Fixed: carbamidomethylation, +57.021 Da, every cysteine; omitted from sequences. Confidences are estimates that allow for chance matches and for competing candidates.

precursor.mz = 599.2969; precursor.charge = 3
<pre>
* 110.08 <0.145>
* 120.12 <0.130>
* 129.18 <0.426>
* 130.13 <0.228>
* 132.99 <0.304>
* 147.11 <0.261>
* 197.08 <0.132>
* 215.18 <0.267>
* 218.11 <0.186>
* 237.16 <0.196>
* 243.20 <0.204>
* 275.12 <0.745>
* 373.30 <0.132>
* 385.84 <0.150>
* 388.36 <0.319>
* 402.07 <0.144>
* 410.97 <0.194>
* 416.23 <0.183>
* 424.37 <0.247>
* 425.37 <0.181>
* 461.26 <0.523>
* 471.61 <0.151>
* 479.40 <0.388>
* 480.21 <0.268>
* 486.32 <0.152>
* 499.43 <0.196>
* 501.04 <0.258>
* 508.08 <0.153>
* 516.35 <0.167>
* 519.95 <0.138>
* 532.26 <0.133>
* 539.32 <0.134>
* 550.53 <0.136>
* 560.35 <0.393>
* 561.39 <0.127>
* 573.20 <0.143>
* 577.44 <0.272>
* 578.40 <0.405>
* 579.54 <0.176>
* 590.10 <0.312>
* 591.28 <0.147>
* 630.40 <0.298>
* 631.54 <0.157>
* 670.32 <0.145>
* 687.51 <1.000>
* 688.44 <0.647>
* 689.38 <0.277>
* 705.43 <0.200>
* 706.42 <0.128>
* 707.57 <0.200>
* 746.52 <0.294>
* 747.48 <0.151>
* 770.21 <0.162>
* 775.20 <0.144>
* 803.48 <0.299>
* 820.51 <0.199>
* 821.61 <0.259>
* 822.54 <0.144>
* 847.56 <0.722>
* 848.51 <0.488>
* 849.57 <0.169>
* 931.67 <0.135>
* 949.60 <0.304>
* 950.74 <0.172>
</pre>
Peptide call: EIVHVQGGQ[Deamidated]CGNQIGAK
Certainty: 50%
Also possible: EIVHVQ[Deamidated]GGQCGNQIGAK (40%); EIVHVQGGQCGN[Deamidated]QIGAK (5%)
The fragments leave the site open.
Protein match: Tubulin beta chain (P10878)
Matched peaks, assuming the first: imm(H) at 110.08, y1-H2O at 129.18, y1 at 147.11, a2 at 215.18, y2 at 218.11, b2 at 243.20, y3 at 275.12, y4 at 388.36, b8 2+ at 410.97, y8 2+ at 424.37, b4 at 479.40, y5-NH3 at 499.43, y5 at 516.35, b5 at 578.40, b5 isotope at 579.54, y6 at 630.40, y6 isotope at 631.54, y7 at 687.51, b7-NH3 at 746.52, b7-NH3 isotope at 747.48, b8 at 820.51, y8 at 847.56, y8 isotope at 848.51, b9 at 949.60, b9 isotope at 950.74

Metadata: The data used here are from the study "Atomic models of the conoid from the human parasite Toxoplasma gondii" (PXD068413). Source species: Toxoplasma gondii. The digestion used trypsin. MS instrument: Orbitrap Eclipse. Fragment m/z values are accurate only to about 0.5.